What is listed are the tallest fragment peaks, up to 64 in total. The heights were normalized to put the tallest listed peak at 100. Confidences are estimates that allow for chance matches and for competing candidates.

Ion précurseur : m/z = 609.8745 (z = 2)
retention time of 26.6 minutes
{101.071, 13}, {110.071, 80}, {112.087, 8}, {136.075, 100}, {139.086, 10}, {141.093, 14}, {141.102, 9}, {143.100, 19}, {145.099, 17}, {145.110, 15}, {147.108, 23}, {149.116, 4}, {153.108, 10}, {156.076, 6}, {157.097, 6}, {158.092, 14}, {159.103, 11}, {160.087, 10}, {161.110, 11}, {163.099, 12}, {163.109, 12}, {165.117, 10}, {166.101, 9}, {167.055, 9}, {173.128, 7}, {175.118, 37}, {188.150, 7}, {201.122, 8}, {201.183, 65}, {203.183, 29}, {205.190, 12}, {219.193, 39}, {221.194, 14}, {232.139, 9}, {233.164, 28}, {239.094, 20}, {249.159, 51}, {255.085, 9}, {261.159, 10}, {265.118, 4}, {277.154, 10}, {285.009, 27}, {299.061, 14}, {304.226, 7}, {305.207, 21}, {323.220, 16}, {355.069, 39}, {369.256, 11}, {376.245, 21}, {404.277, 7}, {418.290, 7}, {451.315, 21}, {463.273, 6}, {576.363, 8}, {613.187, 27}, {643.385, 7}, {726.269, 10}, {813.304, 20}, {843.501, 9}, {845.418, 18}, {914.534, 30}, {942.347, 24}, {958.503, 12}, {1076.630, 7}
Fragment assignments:
175.118: y1 +R
643.385: y5
843.501: y7 +SL
376.245: b1 +(itraq8)-A
576.363: b3 +SL
158.092: y1-NH3
101.071: Imm-Q
112.087: Imm-R-NH3
Ranking:
#1 (itraq8)-ASLVLQQR, probability 90%
Error: -4.4 ppm
Cleavages seen: 3 of 7
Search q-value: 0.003
Source protein: Thioredoxin domain-containing protein (PCOR1329_LOCUS58337, A0ABN9VJM3)
Location: 439-446
Stretches of unproven order: S2-L3, V4-Q7

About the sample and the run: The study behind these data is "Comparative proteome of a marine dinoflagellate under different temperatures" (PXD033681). The material is from Prorocentrum donghaiense. Recorded for this sample: material: cells; medium: K medium in filtered seawater (30 psu); itraq mix: 19, 22, 25 and 28 °C, two biological replicates each. Cleaved with trypsin. The instrument was Q Exactive, and the fragmentation method was HCD.